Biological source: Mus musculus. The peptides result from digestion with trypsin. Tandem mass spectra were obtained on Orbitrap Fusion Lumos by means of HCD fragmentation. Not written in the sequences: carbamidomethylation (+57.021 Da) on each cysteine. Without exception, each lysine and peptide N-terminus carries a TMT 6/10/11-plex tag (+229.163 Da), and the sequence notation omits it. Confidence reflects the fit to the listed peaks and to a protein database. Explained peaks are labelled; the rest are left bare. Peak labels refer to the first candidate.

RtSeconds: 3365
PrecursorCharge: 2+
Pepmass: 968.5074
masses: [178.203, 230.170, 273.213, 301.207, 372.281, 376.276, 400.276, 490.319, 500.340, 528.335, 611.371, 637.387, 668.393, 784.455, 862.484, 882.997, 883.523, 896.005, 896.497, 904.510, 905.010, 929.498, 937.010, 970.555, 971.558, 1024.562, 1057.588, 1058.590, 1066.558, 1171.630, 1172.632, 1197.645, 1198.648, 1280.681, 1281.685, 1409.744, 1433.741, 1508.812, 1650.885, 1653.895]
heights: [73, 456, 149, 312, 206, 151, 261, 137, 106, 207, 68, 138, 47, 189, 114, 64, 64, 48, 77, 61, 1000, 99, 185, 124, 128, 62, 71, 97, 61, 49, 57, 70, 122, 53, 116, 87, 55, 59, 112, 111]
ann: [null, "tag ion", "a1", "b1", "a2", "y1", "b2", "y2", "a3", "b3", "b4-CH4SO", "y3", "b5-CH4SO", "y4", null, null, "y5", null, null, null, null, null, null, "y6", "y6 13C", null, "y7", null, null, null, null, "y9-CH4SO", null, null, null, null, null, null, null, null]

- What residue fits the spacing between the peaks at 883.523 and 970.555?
  The observed gap, 87.032, agrees with the residue mass of serine (S), 87.032.

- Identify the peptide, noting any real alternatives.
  {"AVQM(ox)GM(ox)SSVFFNK": "99%"}

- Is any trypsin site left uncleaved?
  No.

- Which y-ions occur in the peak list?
  y1, y2, y3, y4, y5, y6 and y7.

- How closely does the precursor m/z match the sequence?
  Referenced to the computed m/z of 968.5073, the error is +0.1 ppm.